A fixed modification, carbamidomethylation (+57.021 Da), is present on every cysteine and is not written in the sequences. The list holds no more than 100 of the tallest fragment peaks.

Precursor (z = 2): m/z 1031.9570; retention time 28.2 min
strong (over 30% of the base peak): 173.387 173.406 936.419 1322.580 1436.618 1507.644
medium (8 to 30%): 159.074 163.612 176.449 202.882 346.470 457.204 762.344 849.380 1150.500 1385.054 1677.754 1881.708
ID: AAGGEAVANGDDVSSW(+15.99)EGAQR
Probability correct: 35%
Lower-ranked matches: none in contention
Annotated peaks: b6 (457.204); y6 (762.344); y7 (849.380); y8 (936.419); y10 (1150.500); y12 (1322.580); y13 (1436.618); y14 (1507.644); y16 (1677.754)

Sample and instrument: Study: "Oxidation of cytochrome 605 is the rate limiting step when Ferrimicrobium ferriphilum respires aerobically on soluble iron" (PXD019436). Origin (species): Ferrimicrobium acidiphilum DSM 19497. Sample conditions: run type: fraction series; strain: DSM 19497; material: cells; fraction: basic reverse phase fraction 02. Proteins were proteolysed with trypsin. Acquisition: HCD on Orbitrap Fusion.